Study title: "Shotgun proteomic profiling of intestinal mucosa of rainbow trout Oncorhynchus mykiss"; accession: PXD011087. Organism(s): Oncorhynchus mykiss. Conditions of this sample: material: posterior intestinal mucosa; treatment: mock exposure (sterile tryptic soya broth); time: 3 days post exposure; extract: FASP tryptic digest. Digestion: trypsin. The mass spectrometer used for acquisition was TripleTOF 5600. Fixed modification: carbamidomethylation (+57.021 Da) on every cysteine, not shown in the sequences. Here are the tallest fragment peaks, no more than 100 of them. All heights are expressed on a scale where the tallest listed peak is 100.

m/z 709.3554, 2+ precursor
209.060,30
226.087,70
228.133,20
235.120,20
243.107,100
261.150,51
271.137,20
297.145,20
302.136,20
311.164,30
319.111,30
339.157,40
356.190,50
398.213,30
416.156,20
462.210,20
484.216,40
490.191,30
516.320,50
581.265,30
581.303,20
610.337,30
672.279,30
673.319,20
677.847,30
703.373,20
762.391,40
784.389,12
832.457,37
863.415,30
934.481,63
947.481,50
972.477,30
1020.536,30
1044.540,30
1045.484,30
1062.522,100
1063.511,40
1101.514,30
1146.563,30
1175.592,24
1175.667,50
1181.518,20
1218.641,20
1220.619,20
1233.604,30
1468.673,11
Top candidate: NQLQATMDAALNK, probability 0.99
Molecular formula: C58H100N18O21S | Calculated monoisotopic mass: 1416.7031 Da | Stretches of unproven order: N1-Q2, M7-D8, A9-K13
What each peak is: y5 516.320, y7 762.391, y8 863.415, y9 934.481, y10 1062.522, y11 1175.592, b2 243.107, b3 356.190, y10-NH3 1045.484